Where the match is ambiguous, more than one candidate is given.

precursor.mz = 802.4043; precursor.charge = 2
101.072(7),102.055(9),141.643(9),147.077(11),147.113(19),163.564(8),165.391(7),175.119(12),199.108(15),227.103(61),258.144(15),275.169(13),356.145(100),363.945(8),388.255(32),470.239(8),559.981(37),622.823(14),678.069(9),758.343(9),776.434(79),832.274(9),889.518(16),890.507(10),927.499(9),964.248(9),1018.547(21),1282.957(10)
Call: [-17.0265]-QFTPEEISAMVLQK (prob. 0.99)
PTMs: cyclisation to pyroglutamate on the N-terminus
Elemental formula: C72H114N16O23S
Theoretical neutral mass: 1602.7963 Da
Bond coverage: 7 of 13
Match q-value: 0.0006
Source protein: Glucose-regulated protein 78, putative (Tb11.02.5450, Q384Q5)
Residues: 142-155
Species: Trypanosoma brucei
Ions assigned:
101.072(7) "imm(Q)",102.055(9) "imm(E)",141.643(9) "?",147.077(11) "?",147.113(19) "y1",163.564(8) "?",165.391(7) "?",175.119(12) "?",199.108(15) "?",227.103(61) "?",258.144(15) "y2-NH3",275.169(13) "y2",356.145(100) "internal-PEE",363.945(8) "?",388.255(32) "y3",470.239(8) "?",559.981(37) "?",622.823(14) "y11 2+",678.069(9) "?",758.343(9) "?",776.434(79) "y7",832.274(9) "?",889.518(16) "y8",890.507(10) "?",927.499(9) "?",964.248(9) "?",1018.547(21) "y9",1282.957(10) "?"

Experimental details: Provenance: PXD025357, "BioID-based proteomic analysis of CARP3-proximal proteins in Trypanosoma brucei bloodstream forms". Species sampled: Trypanosoma brucei. Digestion protease: trypsin. Spectra from Q Exactive. Charge deconvolution was applied to those fragments whose charge was readable.